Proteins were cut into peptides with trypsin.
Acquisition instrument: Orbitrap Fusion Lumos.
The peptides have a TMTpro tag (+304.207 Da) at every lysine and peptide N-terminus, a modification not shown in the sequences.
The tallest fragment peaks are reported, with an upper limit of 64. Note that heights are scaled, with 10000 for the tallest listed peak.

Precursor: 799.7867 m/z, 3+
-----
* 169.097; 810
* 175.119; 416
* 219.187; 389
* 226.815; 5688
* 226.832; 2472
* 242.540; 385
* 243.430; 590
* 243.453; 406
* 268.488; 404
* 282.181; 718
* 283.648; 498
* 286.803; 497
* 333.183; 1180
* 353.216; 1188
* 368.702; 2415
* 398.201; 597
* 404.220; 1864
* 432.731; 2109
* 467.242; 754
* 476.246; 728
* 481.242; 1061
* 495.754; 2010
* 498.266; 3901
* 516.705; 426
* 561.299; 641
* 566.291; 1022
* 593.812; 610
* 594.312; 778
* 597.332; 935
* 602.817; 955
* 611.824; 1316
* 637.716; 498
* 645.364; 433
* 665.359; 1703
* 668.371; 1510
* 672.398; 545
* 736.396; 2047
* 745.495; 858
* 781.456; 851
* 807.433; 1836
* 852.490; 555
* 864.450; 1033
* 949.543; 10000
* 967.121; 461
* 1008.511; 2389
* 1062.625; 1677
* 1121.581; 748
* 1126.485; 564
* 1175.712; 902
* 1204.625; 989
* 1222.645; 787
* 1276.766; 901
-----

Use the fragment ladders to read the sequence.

The neutral mass is 2396.338 Da for the 3+ precursor at m/z 799.7867.

From a start of water plus a proton (19.018), the y ions read from the C-terminal end:
y1 175.119: +156.101 = R
y(n) 498.266: +323.147 = tentatively H + W, order unknown
y(n) 597.332: +99.066 = V
y(n) 668.371: +71.039 = A
y(n) 781.456: +113.085 = L/I
y(n) 852.490: +71.034 = A
y(n) 949.543: +97.053 = P
y(n) 1062.625: +113.082 = L/I
y(n) 1175.712: +113.087 = L/I
y(n) 1276.766: +101.054 = T
From: last y ion; to: whole peptide (MH+); difference: 1120.58 = unidentified residues

b series, read from the N-terminus, beginning at a proton (1.007):
b2 566.291: +565.284 = tentatively M(+15.99) + N, after taking off the terminal +304.21, order unknown
b3 665.359: +99.068 = V
b4 736.396: +71.037 = A
b5 807.433: +71.037 = A
b6 864.450: +57.017 = G
b8 1008.511: +144.061 = tentatively G + S, order unknown
b9 1121.581: +113.070 = L/I
b10 1222.645: +101.064 = T

That gives [gap 565.284]VAAG[gap 144.061]LTLLPALAV[gap 323.147]R; these steps do not settle the rest. L stands for leucine or isoleucine, which have the same mass.

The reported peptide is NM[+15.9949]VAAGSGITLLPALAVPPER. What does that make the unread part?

- [+304.2071]-NM[+15.9949]: calculated 565.285, observed 565.284
- SG: calculated 144.053, observed 144.061
- PPE: calculated 323.148, observed 323.147
Total: 2396.342 Da calculated, 2396.338 Da from the precursor.

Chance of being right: 99%
Peak identities: 175.119 (y1), 498.266 (y4), 597.332 (y5), 668.371 (y6), 781.456 (y7), 852.490 (y8), 949.543 (y9), 1062.625 (y10), 1175.712 (y11), 1276.766 (y12), 566.291 (b2), 665.359 (b3), 736.396 (b4), 807.433 (b5), 864.450 (b6), 1008.511 (b8), 1121.581 (b9), 1222.645 (b10), 481.242 (y4-NH3), 672.398 (b4-CH4SO), 1204.625 (b10-H2O), 169.097 (internal PA), 282.181 (internal LPA), 353.216 (internal PALA)